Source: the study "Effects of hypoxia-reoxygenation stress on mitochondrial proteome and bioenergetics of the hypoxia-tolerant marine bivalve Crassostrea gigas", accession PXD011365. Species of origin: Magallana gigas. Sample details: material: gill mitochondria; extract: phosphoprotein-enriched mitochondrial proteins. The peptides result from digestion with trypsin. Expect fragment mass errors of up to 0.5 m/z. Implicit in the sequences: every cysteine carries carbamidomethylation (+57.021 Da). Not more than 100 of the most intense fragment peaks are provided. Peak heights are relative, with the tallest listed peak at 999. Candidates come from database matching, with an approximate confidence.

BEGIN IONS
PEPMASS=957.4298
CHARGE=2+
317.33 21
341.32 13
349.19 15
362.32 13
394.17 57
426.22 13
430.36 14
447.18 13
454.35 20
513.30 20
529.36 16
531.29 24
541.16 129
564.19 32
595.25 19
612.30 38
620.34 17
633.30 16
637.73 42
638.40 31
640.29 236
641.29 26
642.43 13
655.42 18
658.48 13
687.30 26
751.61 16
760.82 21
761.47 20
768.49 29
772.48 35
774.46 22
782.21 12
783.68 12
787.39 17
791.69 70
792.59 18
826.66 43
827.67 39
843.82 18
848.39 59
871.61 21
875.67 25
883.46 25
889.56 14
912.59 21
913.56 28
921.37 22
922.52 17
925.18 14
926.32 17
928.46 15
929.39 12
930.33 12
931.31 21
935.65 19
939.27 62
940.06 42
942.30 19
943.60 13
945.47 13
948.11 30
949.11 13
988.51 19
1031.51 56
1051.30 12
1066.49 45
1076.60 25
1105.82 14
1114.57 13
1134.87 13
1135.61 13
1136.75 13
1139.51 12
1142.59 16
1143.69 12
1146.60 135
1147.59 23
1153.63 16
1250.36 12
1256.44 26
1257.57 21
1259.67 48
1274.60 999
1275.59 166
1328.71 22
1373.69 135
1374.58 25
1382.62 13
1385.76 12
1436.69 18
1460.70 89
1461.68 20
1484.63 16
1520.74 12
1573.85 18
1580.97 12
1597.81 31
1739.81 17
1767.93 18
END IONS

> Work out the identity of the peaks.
[(394.17, "b_3"), (541.16, "b_4"), (612.30, "a_5"), (637.73, "y_11^2"), (640.29, "b_5"), (641.29, "b_5 M+1"), (687.30, "y_12^2"), (760.82, "y_13^2"), (761.47, "y_6"), (848.39, "y_7"), (1066.49, "b_9"), (1076.60, "y_9"), (1274.60, "y_11"), (1275.59, "y_11 M+1"), (1373.69, "y_12"), (1374.58, "y_12 M+1")]

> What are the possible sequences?
1. DFMFVPTDLSQEDDVR, probability 0.99

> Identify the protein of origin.
3-hydroxyacyl-CoA dehydrogenase type-2 (A0A8W8LXK3), residues 58 to 73; the same sequence is also encoded elsewhere (other genes: 1).

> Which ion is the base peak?
m/z 1274.60 = y_11; the last 11 residues (PTDLSQEDDVR), charge 1+.